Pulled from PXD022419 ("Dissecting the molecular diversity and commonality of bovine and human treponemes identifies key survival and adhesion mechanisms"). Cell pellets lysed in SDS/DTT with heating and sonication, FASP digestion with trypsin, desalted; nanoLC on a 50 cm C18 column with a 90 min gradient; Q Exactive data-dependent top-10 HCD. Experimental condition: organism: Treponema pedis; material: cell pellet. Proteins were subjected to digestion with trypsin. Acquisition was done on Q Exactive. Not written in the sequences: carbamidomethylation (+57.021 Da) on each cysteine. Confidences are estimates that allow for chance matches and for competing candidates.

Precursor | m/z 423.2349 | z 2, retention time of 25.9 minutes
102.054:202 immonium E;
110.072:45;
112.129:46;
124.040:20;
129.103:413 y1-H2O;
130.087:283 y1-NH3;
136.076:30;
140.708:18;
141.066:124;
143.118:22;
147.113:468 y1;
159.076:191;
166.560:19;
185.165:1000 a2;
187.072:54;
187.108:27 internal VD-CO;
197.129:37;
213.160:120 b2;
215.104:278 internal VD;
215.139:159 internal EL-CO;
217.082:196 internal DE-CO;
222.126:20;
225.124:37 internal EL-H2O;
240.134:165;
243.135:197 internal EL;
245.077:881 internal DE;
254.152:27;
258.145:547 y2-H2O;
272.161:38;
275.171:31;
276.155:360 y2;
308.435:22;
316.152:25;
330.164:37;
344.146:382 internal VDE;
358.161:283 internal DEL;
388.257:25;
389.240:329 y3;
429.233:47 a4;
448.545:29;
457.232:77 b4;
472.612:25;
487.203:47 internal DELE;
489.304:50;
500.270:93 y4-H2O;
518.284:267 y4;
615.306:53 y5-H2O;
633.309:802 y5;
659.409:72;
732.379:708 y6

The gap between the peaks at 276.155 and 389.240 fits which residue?
Gap of 113.085 observed, consistent with residue mass 113.084 for leucine or isoleucine (L/I).

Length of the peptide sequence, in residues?
Peptide length = 7 residues.

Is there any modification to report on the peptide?
No modification to report.

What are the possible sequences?
IVDELEK
Certainty: very high, 99%

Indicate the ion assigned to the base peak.
mz=185.165; ion=a2; description=the first 2 residues (IV), charge 1+, minus CO

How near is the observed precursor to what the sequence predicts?
Using the theoretical m/z of 423.2344, one obtains an error of +1.2 ppm.